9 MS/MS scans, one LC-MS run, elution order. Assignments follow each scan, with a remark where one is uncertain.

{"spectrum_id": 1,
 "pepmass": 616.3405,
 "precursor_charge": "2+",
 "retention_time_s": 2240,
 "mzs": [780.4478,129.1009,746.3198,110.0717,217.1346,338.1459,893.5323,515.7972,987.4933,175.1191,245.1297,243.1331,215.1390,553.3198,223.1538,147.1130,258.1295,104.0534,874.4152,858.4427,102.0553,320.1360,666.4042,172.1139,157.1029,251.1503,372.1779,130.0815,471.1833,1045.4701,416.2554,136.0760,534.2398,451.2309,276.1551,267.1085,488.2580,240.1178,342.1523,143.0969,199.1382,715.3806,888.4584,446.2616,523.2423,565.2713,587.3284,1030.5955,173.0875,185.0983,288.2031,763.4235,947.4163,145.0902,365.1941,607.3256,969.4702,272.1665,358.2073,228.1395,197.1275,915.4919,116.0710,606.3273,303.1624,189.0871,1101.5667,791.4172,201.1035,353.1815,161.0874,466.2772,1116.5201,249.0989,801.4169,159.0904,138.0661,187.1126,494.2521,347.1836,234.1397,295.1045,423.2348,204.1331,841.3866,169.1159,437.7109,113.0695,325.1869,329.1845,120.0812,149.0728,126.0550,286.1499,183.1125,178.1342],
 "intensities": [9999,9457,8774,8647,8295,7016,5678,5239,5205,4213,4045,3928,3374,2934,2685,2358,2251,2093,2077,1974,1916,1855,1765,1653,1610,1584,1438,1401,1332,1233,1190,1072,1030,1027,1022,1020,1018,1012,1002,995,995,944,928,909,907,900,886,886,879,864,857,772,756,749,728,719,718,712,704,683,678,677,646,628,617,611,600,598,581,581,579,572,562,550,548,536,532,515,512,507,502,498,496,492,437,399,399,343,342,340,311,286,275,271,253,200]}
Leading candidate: AEHINIHQLR via the M+1 peak (near certain)
Modified residues: none
Calculated monoisotopic mass: 1229.6629 Da
Explained intensity: 35%
Source protein: Hematopoietic lineage cell-specific protein (RCJMB04_1b22, Q5ZMV0)
Precursor neutral mass: 1230.666 Da (M+1 peak)
Fragment matches: 780.45: y6 | 110.07: imm H | 338.15: b3 | 893.53: y7 | 515.80: y8++ | 175.12: y1 | 553.32: y4 | 102.06: imm E | 320.14: b3-H2O | 666.40: y5 | 451.23: b4 | 565.27: b5 | 1030.60: y8 | 288.20: y2 | 763.42: y6-NH3 | 365.19: int(HIN) | 607.33: precursor-NH3++ | 423.23: a4

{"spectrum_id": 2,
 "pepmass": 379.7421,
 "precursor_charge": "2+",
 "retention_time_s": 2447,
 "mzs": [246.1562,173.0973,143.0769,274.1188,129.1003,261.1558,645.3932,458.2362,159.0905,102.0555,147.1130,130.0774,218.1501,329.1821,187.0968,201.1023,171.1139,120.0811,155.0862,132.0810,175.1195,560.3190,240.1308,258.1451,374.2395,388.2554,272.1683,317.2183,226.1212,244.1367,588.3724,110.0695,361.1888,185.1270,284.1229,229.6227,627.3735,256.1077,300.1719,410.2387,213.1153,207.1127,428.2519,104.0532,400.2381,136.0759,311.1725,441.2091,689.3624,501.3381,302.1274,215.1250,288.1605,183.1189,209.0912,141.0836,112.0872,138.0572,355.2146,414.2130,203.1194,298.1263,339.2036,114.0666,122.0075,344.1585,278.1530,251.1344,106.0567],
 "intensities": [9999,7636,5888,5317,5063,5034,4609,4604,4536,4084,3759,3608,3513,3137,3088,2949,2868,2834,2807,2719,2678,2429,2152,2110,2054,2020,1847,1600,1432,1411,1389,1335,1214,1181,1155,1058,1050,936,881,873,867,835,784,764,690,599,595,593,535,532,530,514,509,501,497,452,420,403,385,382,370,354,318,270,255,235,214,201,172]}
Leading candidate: LGSLAVAK (near certain)
Modified residues: none
Calculated monoisotopic mass: 757.4698 Da
Explained intensity: 17%
Source protein: Transgelin (TAGLN2, A0A8V1ALH2)
Precursor neutral mass: 757.470 Da
Specificity: one end was not made by the enzyme
Fragment matches: 645.39: y7 | 147.11: y1 | 218.15: y2 | 171.11: b2 | 258.15: b3 | 388.26: y4 | 317.22: y3 | 588.37: y6 | 501.34: y5

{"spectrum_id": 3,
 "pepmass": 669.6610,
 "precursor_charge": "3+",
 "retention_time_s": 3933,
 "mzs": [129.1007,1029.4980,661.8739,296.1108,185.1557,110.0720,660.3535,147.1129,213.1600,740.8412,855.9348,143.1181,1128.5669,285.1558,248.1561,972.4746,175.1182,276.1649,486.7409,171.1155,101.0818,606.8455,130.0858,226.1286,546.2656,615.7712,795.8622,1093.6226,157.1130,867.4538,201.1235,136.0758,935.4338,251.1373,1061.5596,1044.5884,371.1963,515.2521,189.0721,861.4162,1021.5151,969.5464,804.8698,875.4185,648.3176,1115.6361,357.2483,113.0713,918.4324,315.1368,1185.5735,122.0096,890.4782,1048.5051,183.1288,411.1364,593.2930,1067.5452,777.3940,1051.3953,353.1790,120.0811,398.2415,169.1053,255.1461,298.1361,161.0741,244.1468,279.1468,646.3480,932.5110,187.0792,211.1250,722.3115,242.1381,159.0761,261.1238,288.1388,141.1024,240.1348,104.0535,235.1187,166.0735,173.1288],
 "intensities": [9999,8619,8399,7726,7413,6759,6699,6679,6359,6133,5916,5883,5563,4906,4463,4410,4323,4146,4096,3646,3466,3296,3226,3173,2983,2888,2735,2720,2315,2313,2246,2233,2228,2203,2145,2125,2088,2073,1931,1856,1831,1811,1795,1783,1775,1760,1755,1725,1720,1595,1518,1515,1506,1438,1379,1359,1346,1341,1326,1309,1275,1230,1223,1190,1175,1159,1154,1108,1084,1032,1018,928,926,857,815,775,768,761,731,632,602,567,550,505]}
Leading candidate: GLNLQHIGRPHSGIDDC(+45.99)K via the M+1 peak (very likely)
Modified residues: methylthio (MMTS) blocking on C17
Calculated monoisotopic mass: 2004.9622 Da
Explained intensity: 33%
Source protein: ERI1 exoribonuclease 3 (ERI3, A0A8V1A8I2)
Precursor neutral mass: 2005.961 Da (M+1 peak)
Fragment matches: 129.10: y1-H2O | 296.11: y2 | 110.07: imm H | 147.11: y1 | 740.84: y13++ | 855.93: b16++ | 143.12: a2 | 285.16: b3 | 171.12: b2 | 130.09: y1-NH3 | 615.77: y11++ | 795.86: y14-H2O++ | 861.42: y15++ | 804.87: y14++ | 918.43: y16++ | 411.14: y3 | 398.24: b4

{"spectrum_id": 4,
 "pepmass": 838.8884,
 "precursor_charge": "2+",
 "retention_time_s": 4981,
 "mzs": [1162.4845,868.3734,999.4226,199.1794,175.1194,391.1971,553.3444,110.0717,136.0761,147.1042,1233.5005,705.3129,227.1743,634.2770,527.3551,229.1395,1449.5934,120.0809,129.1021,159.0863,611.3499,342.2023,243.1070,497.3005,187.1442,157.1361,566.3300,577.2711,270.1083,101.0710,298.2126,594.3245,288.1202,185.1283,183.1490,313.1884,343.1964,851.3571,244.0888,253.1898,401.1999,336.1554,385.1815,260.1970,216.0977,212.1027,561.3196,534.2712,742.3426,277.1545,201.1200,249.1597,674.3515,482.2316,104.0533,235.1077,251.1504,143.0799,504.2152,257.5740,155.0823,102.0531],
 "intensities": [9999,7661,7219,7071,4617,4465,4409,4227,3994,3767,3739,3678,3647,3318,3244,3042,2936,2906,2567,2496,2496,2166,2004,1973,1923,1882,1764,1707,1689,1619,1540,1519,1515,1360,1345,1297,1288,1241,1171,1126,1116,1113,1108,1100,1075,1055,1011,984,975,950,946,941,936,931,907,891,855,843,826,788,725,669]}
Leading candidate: LLDTAYMYAGGESER via the M+1 peak (near certain)
Modified residues: none
Calculated monoisotopic mass: 1674.7559 Da
Explained intensity: 51%
Source protein: Aldo-keto reductase family 7 member A2 (AKR7A2, A0A8V0ZF25)
Precursor neutral mass: 1675.762 Da (M+1 peak)
Fragment matches: 1162.48: y10 | 868.37: y8 | 999.42: y9 | 199.18: a2 | 175.12: y1 | 391.20: y3 | 136.08: imm Y | 1233.50: y11 | 705.31: y7 | 227.17: b2 | 634.28: y6 | 1449.59: y13 | 342.20: b3 | 270.11: int(DTA-H2O) | 288.12: int(DTA) | 851.36: y8-NH3 | 401.20: int(LDTA) | 336.16: int(TAY) | 104.05: imm M | 235.11: int(AY)

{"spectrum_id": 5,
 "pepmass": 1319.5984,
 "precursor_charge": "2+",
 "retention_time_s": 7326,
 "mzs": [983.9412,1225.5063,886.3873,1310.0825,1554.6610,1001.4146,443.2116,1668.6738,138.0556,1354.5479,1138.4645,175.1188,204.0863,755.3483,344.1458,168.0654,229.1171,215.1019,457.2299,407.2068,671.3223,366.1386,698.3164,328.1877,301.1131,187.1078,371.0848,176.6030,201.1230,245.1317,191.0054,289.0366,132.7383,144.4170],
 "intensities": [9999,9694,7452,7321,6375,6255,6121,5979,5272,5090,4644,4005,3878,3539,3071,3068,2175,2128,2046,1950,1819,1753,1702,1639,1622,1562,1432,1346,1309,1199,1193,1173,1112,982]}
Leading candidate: VDLDIDGQLNSLESHDMGYQTMR via the M+1 peak (near certain)
Modified residues: none
Calculated monoisotopic mass: 2636.1847 Da
Explained intensity: 75%
Source protein: Amine oxidase (AOC3, A0A1D5PTV1)
Precursor neutral mass: 2637.182 Da (M+1 peak)
Fragment matches: 983.94: y17++ | 1225.51: y10 | 886.39: y7 | 1310.08: precursor-H2O++ | 1554.66: y13 | 1001.41: y8 | 443.21: b4 | 1354.55: y11 | 1138.46: y9 | 175.12: y1 | 755.35: y6 | 344.15: int(DLD) | 229.12: int(DL) | 215.10: b2 | 457.23: int(DLDI) | 407.21: y3 | 671.32: b6 | 328.19: b3 | 301.11: int(DGQ) | 187.11: a2 | 201.12: int(SL)

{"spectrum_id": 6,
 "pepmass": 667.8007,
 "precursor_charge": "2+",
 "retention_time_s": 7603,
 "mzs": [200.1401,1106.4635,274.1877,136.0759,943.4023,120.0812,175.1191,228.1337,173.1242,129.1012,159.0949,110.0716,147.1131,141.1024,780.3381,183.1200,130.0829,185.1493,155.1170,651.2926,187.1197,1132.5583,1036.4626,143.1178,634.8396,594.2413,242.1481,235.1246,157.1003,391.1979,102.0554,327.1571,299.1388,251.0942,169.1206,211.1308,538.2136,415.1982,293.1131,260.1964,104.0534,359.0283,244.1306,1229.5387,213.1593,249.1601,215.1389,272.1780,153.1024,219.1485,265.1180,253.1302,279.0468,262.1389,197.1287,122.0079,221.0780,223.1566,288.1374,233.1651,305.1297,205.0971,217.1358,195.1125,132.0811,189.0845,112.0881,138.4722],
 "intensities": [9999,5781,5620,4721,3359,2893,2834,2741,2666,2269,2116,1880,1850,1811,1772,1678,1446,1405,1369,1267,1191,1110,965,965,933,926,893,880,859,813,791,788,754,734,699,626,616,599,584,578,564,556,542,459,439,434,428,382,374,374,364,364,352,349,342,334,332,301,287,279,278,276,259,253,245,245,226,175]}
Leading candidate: NIYYELC(+45.99)DVR via the M+1 peak (near certain)
Modified residues: methylthio (MMTS) blocking on C7
Calculated monoisotopic mass: 1332.5842 Da
Explained intensity: 48%
Source protein: KIAA1217 (KIAA1217, A0A8V0XQ45)
Precursor neutral mass: 1333.587 Da (M+1 peak)
Fragment matches: 200.14: a2 | 1106.46: y8 | 274.19: y2 | 136.08: imm Y | 943.40: y7 | 175.12: y1 | 228.13: b2 | 780.34: y6 | 651.29: y5 | 391.20: b3 | 102.06: imm E | 538.21: y4 | 293.11: int(YE) | 265.12: int(YE-CO) | 112.09: imm R-NH3

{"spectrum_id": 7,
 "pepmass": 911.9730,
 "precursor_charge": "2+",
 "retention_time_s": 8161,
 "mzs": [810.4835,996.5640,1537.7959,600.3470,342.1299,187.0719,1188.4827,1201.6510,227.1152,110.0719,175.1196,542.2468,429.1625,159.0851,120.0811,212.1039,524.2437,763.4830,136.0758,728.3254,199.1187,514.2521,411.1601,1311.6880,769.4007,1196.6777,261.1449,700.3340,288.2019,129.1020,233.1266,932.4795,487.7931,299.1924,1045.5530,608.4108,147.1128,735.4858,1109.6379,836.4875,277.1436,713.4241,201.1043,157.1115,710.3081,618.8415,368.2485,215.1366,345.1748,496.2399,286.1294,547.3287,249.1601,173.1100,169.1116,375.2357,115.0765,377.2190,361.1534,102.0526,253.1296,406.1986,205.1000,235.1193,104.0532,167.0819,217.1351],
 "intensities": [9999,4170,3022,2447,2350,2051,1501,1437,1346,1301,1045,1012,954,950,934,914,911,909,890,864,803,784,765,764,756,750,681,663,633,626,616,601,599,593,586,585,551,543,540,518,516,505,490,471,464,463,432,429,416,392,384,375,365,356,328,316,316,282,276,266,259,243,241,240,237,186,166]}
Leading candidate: DAVPEDSLWPLPQSIR (near certain)
Modified residues: none
Calculated monoisotopic mass: 1821.9261 Da
Explained intensity: 52%
Source protein: Beta-hexosaminidase (HEXB, F1NTQ2)
Precursor neutral mass: 1821.931 Da
Specificity: one end was not made by the enzyme
Fragment matches: 810.48: y7 | 996.56: y8 | 1537.80: y13 | 600.35: y5 | 342.13: int(PED) | 187.07: b2 | 175.12: y1 | 542.25: int(PEDSL) | 429.16: int(PEDS) | 728.33: int(PEDSLW) | 1311.69: y11 | 769.40: y13++ | 1196.68: y10 | 288.20: y2 | 1109.64: y9 | 713.42: y6 | 375.24: y3

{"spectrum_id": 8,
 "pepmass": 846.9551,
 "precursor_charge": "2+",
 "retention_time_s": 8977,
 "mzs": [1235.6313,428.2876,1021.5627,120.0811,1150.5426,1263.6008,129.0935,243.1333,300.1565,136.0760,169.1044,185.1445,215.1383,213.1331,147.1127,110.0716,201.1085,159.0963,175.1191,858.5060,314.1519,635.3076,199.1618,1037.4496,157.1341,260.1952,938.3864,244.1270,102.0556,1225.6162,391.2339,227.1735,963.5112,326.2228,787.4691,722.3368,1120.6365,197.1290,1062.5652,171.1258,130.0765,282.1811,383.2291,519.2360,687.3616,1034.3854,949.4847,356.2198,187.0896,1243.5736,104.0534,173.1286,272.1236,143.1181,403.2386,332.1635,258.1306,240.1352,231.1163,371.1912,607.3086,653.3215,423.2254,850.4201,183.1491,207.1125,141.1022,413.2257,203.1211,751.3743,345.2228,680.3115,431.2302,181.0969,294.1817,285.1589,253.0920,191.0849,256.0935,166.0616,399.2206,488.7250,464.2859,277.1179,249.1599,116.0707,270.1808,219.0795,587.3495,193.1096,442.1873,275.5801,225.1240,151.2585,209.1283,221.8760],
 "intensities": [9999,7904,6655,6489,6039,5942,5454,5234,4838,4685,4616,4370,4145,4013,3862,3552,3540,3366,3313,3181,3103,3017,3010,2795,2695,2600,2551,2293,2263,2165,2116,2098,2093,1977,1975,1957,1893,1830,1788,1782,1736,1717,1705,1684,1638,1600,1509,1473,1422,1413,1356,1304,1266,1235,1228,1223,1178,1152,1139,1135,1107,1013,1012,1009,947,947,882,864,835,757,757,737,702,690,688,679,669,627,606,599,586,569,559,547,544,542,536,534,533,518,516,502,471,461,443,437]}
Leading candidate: AIDASNVYASIIEAVR via the M+1 peak (near certain)
Modified residues: none
Calculated monoisotopic mass: 1690.8890 Da
Explained intensity: 17%
Source protein: Laminin subunit alpha-5 (LAMA5, A0A8V0ZTP1)
Precursor neutral mass: 1691.896 Da (M+1 peak)
Fragment matches: 1021.56: y9 | 300.16: b3 | 136.08: imm Y | 175.12: y1 | 858.51: y8 | 157.13: a2 | 102.06: imm E | 787.47: y7 | 1120.64: y10 | 371.19: b4 | 653.32: b7-H2O | 345.22: y3 | 587.35: y5

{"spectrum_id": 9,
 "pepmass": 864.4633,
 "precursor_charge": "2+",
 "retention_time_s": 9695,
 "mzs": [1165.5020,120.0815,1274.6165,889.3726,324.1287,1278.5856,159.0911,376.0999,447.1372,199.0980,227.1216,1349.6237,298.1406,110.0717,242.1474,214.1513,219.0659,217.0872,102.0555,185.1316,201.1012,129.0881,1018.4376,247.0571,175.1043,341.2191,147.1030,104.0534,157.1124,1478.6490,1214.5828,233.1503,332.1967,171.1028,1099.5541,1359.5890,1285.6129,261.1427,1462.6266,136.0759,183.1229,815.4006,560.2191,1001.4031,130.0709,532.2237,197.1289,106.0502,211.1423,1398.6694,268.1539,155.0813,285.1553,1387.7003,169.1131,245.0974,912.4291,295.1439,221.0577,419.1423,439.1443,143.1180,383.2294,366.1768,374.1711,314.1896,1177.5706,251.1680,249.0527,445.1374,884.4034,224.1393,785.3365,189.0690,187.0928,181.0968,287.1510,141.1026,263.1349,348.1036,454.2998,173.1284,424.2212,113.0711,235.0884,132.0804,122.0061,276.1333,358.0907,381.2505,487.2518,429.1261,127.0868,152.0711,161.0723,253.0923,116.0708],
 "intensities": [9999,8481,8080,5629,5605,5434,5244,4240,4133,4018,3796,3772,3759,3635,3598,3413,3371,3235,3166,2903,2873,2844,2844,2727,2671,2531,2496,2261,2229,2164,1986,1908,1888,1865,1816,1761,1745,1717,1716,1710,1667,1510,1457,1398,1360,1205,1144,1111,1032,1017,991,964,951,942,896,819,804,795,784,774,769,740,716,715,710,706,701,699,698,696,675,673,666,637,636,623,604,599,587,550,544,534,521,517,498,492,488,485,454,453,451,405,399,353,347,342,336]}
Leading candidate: unassigned
Precursor neutral mass: 1726.912 Da

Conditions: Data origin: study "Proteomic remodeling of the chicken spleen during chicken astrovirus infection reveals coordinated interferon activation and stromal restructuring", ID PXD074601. Taxonomy: Gallus gallus. Experimental condition: strain: specific-pathogen-free White Leghorn; material: spleen; time: 4 days post-infection. Proteolysis was carried out with trypsin. Measurements were performed with Q Exactive as the instrument.